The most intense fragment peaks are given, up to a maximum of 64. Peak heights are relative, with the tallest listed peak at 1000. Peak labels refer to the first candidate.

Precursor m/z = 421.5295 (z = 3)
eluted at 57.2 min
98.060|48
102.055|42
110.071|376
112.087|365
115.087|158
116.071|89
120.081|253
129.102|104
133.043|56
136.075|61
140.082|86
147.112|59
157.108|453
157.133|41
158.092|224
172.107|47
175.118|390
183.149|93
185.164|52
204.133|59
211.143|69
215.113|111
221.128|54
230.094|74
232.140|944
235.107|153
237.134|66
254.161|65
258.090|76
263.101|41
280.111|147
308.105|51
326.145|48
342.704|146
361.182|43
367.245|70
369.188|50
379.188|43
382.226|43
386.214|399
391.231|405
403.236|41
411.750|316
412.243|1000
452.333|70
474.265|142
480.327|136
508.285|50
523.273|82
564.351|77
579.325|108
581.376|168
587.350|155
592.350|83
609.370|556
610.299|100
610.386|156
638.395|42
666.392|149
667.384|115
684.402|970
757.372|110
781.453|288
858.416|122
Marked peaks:
110.071	immonium H
112.087	immonium R-NH3
120.081	immonium F
133.043	immonium C(cam)
157.108	y1-H2O
158.092	y1-NH3
175.118	y1
230.094	a2
258.090	b2
369.188	y3-NH3
379.188	y6(2+)
386.214	y3
523.273	y4
610.299	y5
757.372	y6
858.416	y7
Best match: PC(+57.02)FTFSHPNR, 99%
Formula: C56H79N17O15S; Calculated mass: 1261.5662 Da; Precursor error: +0.4 ppm; Share of listed intensity explained: 28%; Backbone bonds with an ion: 7 of 9; Protein: Protein arginine N-methyltransferase 5 (Prmt5, Q8CIG8); Position in protein: 517-526; Organism: Mus musculus; Neutral mass: 1261.567 Da; Stretches of unproven order: P1-C2, P8-N9

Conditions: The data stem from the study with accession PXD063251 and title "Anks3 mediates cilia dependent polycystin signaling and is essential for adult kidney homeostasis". The sample material stems from Mus musculus. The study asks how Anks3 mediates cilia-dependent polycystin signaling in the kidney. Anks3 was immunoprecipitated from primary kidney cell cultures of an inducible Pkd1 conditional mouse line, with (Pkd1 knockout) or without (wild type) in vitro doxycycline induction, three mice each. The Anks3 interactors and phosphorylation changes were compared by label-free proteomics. Sample conditions: strain: Pkd1 flox/flox; Pax8rtTA; TetOCre; material: primary kidney cell culture; extract: anti-Anks3 immunoprecipitate, 75 kDa gel band. For digestion, trypsin was used. Which instrument? Q Exactive Plus.